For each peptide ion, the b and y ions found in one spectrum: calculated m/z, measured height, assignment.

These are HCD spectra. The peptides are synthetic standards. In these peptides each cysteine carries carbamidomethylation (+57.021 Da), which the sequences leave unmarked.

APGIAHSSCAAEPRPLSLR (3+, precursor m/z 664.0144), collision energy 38
169.097	20	b2
175.119	62	y1
226.119	41	b3
339.203	17	b4
361.185	6	b8++
419.767	97	y7++
555.325	7	y10++
585.372	30	y5
634.331	11	b7
635.340	17	y11++
678.856	31	y12++
722.372	100	y13++
790.902	75	y14++
826.420	79	y15++
838.526	23	y7
882.962	8	y16++
911.473	32	y17++
1269.673	6	y11

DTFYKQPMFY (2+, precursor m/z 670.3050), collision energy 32
182.081	70	y1
217.082	30	b2
329.150	92	y2
364.150	25	b3
392.187	11	b6++
440.714	12	b7++
460.190	3	y3
527.214	17	b4
557.243	48	y4
655.309	19	b5
685.301	5	y5
783.367	100	b6
813.396	19	y6
880.420	7	b7
976.460	12	y7
1011.460	24	b8
1123.528	4	y8
1158.529	4	b9

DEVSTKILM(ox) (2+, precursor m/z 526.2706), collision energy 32
166.053	32	y1
245.077	100	b2
279.137	11	y2
344.145	9	b3
392.221	4	y3
404.236	2	y7++
431.177	1	b4
468.757	10	y8++
520.316	11	y4
621.364	18	y5
660.320	1	b6
708.396	61	y6
773.404	5	b7
807.464	23	y7
886.488	3	b8

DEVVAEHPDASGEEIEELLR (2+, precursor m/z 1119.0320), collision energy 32
175.119	6	y1
245.077	14	b2
288.203	1	y2
344.145	23	b3
401.287	3	y3
443.214	12	b4
514.251	10	b5
530.330	5	y4
643.293	10	b6
659.372	3	y5
729.360	7	y13++
772.456	3	y6
780.352	21	b7
797.889	21	y14++
862.410	4	y15++
897.929	14	y16++
901.499	4	y7
947.463	10	y17++
992.432	4	b9
996.997	6	y18++
1030.542	1	y8
1061.519	5	y19++
1063.469	2	b10
1087.563	6	y9
1150.501	1	b11
1174.595	7	y10
1245.632	21	y11
1336.565	1	b13
1360.659	8	y12
1457.712	100	y13
1465.608	2	b14
1594.771	16	y14
1723.813	7	y15
1794.850	8	y16
1836.777	1	b17

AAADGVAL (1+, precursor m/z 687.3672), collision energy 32
143.081	37	b2
203.139	27	y2
214.119	24	b3
329.146	58	b4
485.235	100	b6
545.293	4	y6
556.273	22	b7

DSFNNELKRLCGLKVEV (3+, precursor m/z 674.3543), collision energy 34
118.086	60	y1
203.066	100	b2
247.129	44	y2
346.197	16	y3
350.135	16	b3
464.178	16	b4
474.292	36	y4
537.310	44	y9++
552.775	12	b9++
578.221	8	b5
601.358	36	y10++
609.317	8	b10++
644.398	12	y6
657.900	44	y11++
707.263	12	b6
722.421	32	y12++
774.385	44	b13++
779.443	68	y13++
804.428	12	y7
836.464	84	y14++
838.433	80	b14++
887.967	36	b15++
909.998	28	y15++
917.512	4	y8
952.488	12	b16++
953.514	12	y16++

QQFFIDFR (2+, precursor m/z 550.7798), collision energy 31
175.119	13	y1
257.124	10	b2
322.187	100	y2
349.187	1	y5++
404.193	3	b3
437.214	46	y3
550.298	66	y4
697.367	59	y5
844.435	80	y6
972.494	4	y7

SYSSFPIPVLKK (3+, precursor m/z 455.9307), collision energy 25
147.113	3	y1
251.103	16	b2
275.208	5	y2
292.710	29	y5++
338.135	3	b3
388.292	7	y3
397.779	16	y7++
471.313	17	y8++
487.360	3	y4
514.829	4	y9++
558.345	48	y10++
572.235	15	b5
584.413	100	y5
639.876	3	y11++
669.288	10	b6
697.497	4	y6
794.550	37	y7
941.618	2	y8

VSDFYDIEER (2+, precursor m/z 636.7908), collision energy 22
175.119	6	y1
187.108	55	b2
302.135	46	b3
304.162	13	y2
412.693	2	y6++
433.204	26	y3
449.203	24	b4
486.227	5	y7++
543.741	10	y8++
546.288	20	y4
587.257	13	y9++
612.266	17	b5
661.315	75	y5
727.293	8	b6
824.378	100	y6
840.377	5	b7
969.420	2	b8
971.447	37	y7
1086.474	78	y8
1098.463	1	b9
1173.506	43	y9